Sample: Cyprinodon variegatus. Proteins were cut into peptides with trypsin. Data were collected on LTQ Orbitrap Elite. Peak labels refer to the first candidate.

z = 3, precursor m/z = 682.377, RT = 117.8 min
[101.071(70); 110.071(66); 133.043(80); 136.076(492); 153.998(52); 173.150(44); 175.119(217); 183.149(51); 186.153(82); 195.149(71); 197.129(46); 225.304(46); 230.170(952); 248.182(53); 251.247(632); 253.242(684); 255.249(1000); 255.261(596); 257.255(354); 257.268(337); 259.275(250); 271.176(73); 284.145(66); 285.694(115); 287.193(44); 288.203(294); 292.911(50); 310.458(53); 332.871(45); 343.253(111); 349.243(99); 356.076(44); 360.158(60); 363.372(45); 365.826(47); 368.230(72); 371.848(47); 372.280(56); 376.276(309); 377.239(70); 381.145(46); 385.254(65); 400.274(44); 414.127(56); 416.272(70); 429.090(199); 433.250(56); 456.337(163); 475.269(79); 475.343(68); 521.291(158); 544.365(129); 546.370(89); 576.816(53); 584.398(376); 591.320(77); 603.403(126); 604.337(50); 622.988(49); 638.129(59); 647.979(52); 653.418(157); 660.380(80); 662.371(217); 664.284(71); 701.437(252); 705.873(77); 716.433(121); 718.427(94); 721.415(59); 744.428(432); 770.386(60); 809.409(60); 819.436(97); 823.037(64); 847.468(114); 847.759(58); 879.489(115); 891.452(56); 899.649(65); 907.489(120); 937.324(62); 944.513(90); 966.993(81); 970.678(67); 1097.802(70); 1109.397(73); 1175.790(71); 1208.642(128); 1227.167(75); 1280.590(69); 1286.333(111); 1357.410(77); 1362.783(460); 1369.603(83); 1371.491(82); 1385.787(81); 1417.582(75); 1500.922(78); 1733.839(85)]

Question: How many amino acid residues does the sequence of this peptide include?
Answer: 14 residues in total.

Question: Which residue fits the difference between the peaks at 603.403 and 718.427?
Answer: The observed gap, 115.024, agrees with the residue mass of aspartate (D), 115.027.

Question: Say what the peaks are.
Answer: imm(Q) = 101.071 | imm(C(cam)) = 133.043 | imm(Y) = 136.076 | intact tag = 230.170 | b1 = 343.253 | y1 = 376.276 | b2 = 456.337 | y2 = 475.343 | y8++ = 521.291 | b3 = 584.398 | y4 = 603.403 | a4 = 716.433 | y5 = 718.427 | b4 = 744.428 | y6 = 847.468 | a5 = 879.489 | b5 = 907.489 | y7 = 944.513

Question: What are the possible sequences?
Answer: (tmt)-LLQC(cam)YPPPEDGAVK(tmt)
Assignment confidence: 99%

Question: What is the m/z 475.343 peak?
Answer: Ion: y2. m/z: 475.343. Corresponds to the last 2 residues (VK), charge 1+.

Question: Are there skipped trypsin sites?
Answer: Missed sites: 0.

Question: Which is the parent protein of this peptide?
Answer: AP-2 complex subunit alpha (A0A3Q2DQA5), residues 264 to 277 (not unique: other genes encoding it, 1).

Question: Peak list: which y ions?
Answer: y1, y2, y4, y5, y6, y7 and y8.